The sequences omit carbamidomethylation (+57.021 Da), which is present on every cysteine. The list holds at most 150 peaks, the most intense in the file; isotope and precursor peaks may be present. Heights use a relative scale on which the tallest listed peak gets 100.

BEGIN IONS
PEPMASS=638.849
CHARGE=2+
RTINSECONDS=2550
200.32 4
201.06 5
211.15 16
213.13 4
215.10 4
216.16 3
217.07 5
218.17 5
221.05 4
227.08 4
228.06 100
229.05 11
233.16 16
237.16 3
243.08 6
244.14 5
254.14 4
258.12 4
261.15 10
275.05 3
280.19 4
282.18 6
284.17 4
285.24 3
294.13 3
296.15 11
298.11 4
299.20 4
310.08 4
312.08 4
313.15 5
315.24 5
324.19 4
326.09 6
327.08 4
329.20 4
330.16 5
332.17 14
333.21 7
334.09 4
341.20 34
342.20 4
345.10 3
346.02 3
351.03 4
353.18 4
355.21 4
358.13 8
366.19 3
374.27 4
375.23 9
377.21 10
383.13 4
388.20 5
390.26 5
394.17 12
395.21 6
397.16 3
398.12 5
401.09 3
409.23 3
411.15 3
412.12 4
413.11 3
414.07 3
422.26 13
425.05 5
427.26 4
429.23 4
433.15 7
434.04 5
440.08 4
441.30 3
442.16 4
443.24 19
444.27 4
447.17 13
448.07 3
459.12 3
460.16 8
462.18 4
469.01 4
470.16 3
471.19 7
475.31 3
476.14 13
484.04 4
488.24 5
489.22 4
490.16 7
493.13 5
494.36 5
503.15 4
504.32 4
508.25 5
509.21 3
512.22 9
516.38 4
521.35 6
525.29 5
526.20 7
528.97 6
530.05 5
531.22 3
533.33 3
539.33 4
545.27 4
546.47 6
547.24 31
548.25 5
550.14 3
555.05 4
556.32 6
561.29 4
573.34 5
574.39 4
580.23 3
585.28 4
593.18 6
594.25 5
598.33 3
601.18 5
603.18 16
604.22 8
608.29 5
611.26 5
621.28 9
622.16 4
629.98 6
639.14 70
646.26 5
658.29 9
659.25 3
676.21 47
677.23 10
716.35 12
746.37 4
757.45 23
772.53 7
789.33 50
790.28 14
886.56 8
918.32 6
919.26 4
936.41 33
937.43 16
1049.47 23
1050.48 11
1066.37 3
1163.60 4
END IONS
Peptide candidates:
- LNLFIEGGTNAK (confidence 0.99)
Modified residues: none
Chemical formula: C57H93N15O18
Bond coverage: 10 of 11
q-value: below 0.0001
Protein: Polyketide synthase PksN (pksN, O31782)
Residues: 4597-4608
Precursor neutral mass: 1275.683 Da
Peak annotations: {"201.06": "y2-NH3", "211.15": "b2-NH3", "218.17": "y2", "228.06": "b2", "313.15": "a3", "324.19": "b3-NH3", "332.17": "y3", "341.20": "b3", "433.15": "y4", "471.19": "b4-NH3", "488.24": "b4", "490.16": "y5", "547.24": "y6", "548.25": "y6 isotope", "658.29": "y7-H2O", "676.21": "y7", "677.23": "y7 isotope", "789.33": "y8", "790.28": "y8 isotope", "936.41": "y9", "937.43": "y9 isotope", "1049.47": "y10", "1050.48": "y10 isotope", "1163.60": "y11"}

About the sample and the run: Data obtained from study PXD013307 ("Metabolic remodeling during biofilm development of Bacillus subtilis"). The sample originates from Bacillus subtilis subsp. subtilis NCIB 3610 = ATCC 6051 = DSM 10. The sample: strain: NCIB 3610; material: pellicle biofilm cells; time: 32 h. Proteolytic enzyme: trypsin. Frag. method: HCD. Fragments were measured at unit resolution, so match them within 0.5 m/z.